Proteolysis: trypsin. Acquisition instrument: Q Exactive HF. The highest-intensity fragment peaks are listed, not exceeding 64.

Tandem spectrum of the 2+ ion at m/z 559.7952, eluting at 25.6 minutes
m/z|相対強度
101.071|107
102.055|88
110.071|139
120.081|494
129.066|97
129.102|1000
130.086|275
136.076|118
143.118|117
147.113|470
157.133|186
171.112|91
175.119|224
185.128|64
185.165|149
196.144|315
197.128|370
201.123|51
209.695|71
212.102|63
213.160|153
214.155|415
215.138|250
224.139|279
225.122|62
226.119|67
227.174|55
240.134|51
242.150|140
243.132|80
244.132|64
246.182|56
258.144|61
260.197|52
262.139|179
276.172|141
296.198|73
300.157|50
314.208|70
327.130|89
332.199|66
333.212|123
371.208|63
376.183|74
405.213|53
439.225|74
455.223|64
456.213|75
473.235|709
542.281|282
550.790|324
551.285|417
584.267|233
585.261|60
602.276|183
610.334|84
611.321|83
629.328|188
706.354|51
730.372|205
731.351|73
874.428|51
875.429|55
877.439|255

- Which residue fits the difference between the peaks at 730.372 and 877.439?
  Gap 147.067: phenylalanine (F), residue mass 147.068.

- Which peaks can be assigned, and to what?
  147.11,y1+
262.14,y2+
376.18,y3+
473.24,y4+
602.28,y5+
730.37,y6+
877.44,y7+
439.23,y7++
242.15,b2+
129.10,y1-H2O+
130.09,y1-NH3+
244.13,y2-H2O+
455.22,y4-H2O+
456.21,y4-NH3+
584.27,y5-H2O+
224.14,b2-H2O+
225.12,b2-NH3+
371.21,b3-H2O+
629.33,b5-NH3+
101.07,a1+
214.16,a2+
550.79,prec-H2O++
551.29,prec-NH3++
212.10,internal PN
240.13,internal KE-H2O
258.14,internal KE
276.17,internal FK
327.13,internal PND
405.21,internal FKE
102.06,immonium E
120.08,immonium F

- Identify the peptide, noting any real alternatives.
  - QLFKEPNDK 99%

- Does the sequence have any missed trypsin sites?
  The enzyme failed to cut after K4, giving a count of 1.

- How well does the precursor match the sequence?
  Theoretical m/z = 559.7957, thus error = -0.8 ppm.

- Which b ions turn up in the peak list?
  b2.

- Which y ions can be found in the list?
  y1, y2, y3, y4, y5, y6 and y7.